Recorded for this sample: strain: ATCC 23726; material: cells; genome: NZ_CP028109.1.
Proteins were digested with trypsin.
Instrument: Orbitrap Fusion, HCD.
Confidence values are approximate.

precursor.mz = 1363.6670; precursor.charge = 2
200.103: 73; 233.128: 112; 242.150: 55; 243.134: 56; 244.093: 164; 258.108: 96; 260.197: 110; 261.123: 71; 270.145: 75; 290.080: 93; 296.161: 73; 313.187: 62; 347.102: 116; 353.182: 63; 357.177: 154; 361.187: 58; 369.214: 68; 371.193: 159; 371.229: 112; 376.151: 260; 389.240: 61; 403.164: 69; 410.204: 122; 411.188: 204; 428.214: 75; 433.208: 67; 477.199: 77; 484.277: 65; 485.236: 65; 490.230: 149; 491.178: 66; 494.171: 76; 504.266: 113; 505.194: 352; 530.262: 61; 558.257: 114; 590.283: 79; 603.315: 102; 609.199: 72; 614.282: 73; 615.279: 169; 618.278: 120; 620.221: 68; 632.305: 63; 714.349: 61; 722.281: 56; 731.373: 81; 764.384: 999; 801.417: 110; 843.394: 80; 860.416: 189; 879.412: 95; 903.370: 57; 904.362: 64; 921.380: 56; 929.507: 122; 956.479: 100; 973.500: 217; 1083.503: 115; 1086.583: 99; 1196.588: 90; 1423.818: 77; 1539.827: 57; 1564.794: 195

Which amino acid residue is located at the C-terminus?
Lysine, written K.

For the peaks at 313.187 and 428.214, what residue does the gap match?
The gap is 115.027, which matches aspartate (D), residue mass 115.027.

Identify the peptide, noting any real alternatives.
QALDFGC[Carbamidomethyl]EIKPATVLGFDPYDEIK (probable)

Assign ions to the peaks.
200.103,b2
233.128,internal-PY-CO
243.134,internal-EI
260.197,y2
261.123,internal-PY
270.145,internal-PAT
290.080,internal-C[Carbamidomethyl]E
296.161,b3-NH3
313.187,b3
347.102,internal-GC[Carbamidomethyl]E
369.214,internal-PATV
371.229,y3-H2O
376.151,internal-DPY
389.240,y3
403.164,internal-C[Carbamidomethyl]EI
410.204,b4-H2O
411.188,b4-NH3
428.214,b4
433.208,internal-LDFG
491.178,internal-DPYD
494.171,internal-FGC[Carbamidomethyl]E
504.266,y4
505.194,internal-PYDE
558.257,b5-NH3
615.279,b6-NH3
618.278,internal-PYDEI
632.305,b6
764.384,y6
879.412,y7
903.370,b8-H2O
921.380,b8
1083.503,y9
1196.588,y10
1564.794,y14